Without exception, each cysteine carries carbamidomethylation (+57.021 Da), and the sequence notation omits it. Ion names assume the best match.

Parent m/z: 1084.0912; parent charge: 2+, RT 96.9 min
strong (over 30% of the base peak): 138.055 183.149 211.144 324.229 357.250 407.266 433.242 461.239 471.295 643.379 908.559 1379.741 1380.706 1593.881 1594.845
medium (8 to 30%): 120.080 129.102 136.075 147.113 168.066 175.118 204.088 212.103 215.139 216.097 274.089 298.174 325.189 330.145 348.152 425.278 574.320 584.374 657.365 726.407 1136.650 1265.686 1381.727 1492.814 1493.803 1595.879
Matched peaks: y1-H2O at 129.102, immonium Y at 136.075, y1 at 147.113, SPL internal at 298.174, PLI internal at 324.229, PNL internal at 325.189, b3-H2O at 330.145, b3 at 348.152, y3 at 357.250, PLIT internal at 425.278, a4 at 433.242, b4 at 461.239, y4 at 471.295, b5 at 574.320, y5 at 584.374, b6-H2O at 657.365, y8 at 908.559, y10 at 1136.650, y11 at 1265.686, y12 at 1379.741, y13 at 1492.814, y14 at 1593.881
Rank 1: YSPLITINENNPNLINPIK (confident)
Mods: none
Molecular formula: C98H159N25O30
Precursor mass error: -0.3 ppm
Share of listed intensity explained: 52%
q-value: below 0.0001
Order not fixed by the main ion series: Y1-P3, P12-L14, P17-I18

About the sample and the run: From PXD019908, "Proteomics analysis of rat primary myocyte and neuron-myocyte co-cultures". Sample from Rattus norvegicus. Digestion protease: trypsin. The measurements were made on Q Exactive.